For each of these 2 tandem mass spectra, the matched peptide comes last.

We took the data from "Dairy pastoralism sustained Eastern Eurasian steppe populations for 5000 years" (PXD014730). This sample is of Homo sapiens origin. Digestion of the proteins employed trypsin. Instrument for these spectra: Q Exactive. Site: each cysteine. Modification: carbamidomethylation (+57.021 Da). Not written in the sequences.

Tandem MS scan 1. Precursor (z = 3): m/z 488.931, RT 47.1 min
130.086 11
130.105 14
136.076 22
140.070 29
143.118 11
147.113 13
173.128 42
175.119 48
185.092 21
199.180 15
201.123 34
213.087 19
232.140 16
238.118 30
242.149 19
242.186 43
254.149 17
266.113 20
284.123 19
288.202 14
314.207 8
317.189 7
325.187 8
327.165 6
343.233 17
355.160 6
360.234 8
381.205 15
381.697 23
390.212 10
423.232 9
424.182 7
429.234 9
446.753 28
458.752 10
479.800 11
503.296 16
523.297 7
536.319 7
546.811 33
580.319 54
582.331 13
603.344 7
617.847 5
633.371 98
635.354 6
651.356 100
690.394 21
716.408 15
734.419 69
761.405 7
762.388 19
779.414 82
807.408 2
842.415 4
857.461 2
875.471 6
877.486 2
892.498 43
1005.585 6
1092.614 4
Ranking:
  ETAASLLQAGYKGR: 0.99
Molecular formula: C63H105N19O21
Calculated mass: 1463.7732 Da
Bond coverage: 12 of 13
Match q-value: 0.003
Taxon: Homo sapiens
Explained peaks:
* 175.119 = y(1)
* 232.140 = y(2)
* 360.234 = y(3)
* 523.297 = y(4)
* 580.319 = y(5)
* 651.356 = y(6)
* 779.414 = y(7)
* 390.212 = y(7)++
* 892.498 = y(8)
* 446.753 = y(8)++
* 1005.585 = y(9)
* 503.296 = y(9)++
* 1092.614 = y(10)
* 546.811 = y(10)++
* 582.331 = y(11)++
* 617.847 = y(12)++
* 762.388 = y(7)-NH3
* 381.697 = y(7)-NH3++
* 875.471 = y(8)-NH3
* 213.087 = b(2)-H2O
* 284.123 = b(3)-H2O
* 355.160 = b(4)-H2O
* 173.128 = SL-CO internal
* 201.123 = SL internal
* 242.149 = LQ internal
* 314.207 = SLL internal
* 136.076 = Imm-Y

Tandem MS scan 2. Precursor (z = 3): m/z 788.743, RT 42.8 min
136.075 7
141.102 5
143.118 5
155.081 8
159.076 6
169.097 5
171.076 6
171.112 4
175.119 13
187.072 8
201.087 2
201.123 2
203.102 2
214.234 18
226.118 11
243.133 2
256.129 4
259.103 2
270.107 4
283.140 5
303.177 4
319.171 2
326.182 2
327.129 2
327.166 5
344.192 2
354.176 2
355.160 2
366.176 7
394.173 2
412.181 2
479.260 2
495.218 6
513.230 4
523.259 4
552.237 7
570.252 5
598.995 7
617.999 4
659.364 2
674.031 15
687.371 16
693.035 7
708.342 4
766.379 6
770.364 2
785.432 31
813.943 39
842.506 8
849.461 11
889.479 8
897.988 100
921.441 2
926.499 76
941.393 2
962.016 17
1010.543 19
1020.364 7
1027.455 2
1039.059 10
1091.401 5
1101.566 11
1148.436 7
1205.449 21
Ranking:
  GETGPAGPAGPVGPVGARGPAGPQGPR: 0.90
Molecular formula: C101H162N34O32
Calculated mass: 2363.2094 Da
Bond coverage: 11 of 26
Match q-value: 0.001
Taxon: Homo sapiens
Explained peaks:
* 175.119 = y(1)
* 687.371 = y(15)++
* 785.432 = y(17)++
* 813.943 = y(18)++
* 849.461 = y(19)++
* 897.988 = y(20)++
* 926.499 = y(21)++
* 962.016 = y(22)++
* 1010.543 = y(23)++
* 1039.059 = y(24)++
* 693.035 = y(24)+++
* 187.072 = b(2)
* 513.230 = b(6)
* 570.252 = b(7)
* 889.479 = y(20)-NH3++
* 270.107 = b(3)-H2O
* 327.129 = b(4)-H2O
* 495.218 = b(6)-H2O
* 552.237 = b(7)-H2O
* 159.076 = a(2)
* 141.102 = PA-CO internal
* 155.081 = GP internal
* 169.097 = PA internal
* 226.118 = PQ internal
* 256.129 = TGP internal
* 283.140 = GPQ internal
* 327.166 = TGPA internal
* 354.176 = AGPQ internal
* 479.260 = PAGPVG internal